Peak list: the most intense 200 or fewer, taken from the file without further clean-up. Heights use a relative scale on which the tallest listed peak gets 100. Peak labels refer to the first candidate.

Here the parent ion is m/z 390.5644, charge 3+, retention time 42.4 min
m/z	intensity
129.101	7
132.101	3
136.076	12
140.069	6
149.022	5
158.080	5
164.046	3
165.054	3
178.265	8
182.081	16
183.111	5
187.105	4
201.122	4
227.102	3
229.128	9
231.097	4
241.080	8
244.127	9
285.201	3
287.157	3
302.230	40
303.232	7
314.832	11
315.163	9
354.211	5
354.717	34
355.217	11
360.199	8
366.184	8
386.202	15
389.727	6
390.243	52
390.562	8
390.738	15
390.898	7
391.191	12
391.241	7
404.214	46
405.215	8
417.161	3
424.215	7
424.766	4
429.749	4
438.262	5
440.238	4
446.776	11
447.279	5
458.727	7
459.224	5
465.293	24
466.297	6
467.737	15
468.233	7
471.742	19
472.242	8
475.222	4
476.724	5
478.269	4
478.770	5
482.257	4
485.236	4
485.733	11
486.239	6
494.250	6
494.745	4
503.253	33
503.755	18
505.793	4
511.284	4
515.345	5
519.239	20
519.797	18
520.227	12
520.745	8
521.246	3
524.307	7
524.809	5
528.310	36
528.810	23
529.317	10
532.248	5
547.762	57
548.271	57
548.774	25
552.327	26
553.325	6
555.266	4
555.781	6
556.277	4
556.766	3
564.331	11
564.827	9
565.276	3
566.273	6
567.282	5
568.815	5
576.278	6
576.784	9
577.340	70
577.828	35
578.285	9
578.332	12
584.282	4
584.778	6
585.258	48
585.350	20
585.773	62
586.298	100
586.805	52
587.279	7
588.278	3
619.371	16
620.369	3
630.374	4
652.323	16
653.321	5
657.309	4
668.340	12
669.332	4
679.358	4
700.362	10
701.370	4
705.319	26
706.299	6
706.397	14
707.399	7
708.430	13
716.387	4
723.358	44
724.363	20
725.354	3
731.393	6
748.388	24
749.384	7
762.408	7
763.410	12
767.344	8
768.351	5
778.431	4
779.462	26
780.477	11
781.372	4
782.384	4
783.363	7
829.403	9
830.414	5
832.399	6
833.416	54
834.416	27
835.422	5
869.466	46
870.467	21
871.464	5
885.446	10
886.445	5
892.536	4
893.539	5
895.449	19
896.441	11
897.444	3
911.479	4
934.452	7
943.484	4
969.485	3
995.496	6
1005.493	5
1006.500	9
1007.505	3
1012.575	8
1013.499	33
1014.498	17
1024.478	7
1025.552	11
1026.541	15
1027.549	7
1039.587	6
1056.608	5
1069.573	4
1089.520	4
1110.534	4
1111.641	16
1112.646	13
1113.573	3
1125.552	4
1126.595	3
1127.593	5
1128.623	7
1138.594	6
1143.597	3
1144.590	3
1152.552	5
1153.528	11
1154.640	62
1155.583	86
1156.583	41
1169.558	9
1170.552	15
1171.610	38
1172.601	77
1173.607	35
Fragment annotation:
- 132.10: y1
- 619.37: z5
- 706.40: z6
- 869.47: z7
- 1025.55: z8
- 285.20: b2
- 438.26: b7²⁺
- 519.80: b8²⁺
- 302.23: c2
- 465.29: c3
- 552.33: c4
- 708.43: c5
- 354.72: c5²⁺
- 779.46: c6
- 892.54: c7
- 446.78: c7²⁺
- 528.31: c8²⁺
- 870.47: z7+H
- 429.75: b7-NH3²⁺
- 511.28: b8-NH3²⁺
- 390.56: prec³⁺
- 136.08: immonium Y
- 303.23: c2 iso1
- 355.22: c5²⁺ iso1
- 390.90: prec³⁺ iso1
- 447.28: c7²⁺ iso1
- 466.30: c3 iso1
- 528.81: c8²⁺ iso1
- 553.33: c4 iso1
- 620.37: z5 iso1
- 707.40: z6 iso1
- 871.46: z7+H iso1
- 893.54: c7 iso1
Peptide matches:
1. KRYSRALYL [secure, 99%]
Modified residues: none
Chemical formula: C54H88N16O13
Share of listed intensity explained: 17%
Bond coverage: 8 of 8
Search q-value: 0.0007
Source protein: Anaphase-promoting complex subunit 7 (ANAPC7, Q9UJX3)
Residues: 319-327
Measured neutral mass: 1168.671 Da
Order not shown by the fragments: none

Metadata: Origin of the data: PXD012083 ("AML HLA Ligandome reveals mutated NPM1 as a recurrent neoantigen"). Source organism: Homo sapiens. Sample conditions: clinical group: acute myeloid leukemia; extract: HLA-bound peptides (immunoprecipitation). Enzyme field: none; sample not digested. The technique used to fragment the peptides was EThcD.